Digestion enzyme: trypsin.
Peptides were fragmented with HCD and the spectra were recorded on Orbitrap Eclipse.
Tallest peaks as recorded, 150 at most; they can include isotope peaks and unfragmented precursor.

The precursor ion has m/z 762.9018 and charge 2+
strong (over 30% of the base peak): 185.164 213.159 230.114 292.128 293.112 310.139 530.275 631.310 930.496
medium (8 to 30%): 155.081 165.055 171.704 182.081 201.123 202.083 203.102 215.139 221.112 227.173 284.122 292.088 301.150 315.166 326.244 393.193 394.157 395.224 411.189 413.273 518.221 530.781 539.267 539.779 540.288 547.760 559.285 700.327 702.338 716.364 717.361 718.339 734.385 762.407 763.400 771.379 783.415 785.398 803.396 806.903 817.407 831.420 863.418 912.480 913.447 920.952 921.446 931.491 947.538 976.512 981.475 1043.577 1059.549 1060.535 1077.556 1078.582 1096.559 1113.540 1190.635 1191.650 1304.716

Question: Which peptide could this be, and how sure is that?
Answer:
1. VILSPEGSFIATQY, probability 99%

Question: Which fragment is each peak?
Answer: 182.081: y1 | 185.164: a2 | 213.159: b2 | 284.122: internal PEG | 292.128: y2-H2O | 293.112: y2-NH3 | 301.150: internal ATQ | 310.139: y2 | 326.244: b3 | 394.157: y3-NH3 | 411.189: y3 | 413.273: b4 | 518.221: internal PEGSF | 631.310: internal PEGSFI | 783.415: b8 | 912.480: b9-H2O | 930.496: b9 | 931.491: b9 isotope | 1043.577: b10

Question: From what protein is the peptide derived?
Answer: Delta(14)-sterol reductase LBR (Lbr, G3GRA0), residues 156 to 169.

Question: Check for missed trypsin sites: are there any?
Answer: There are none.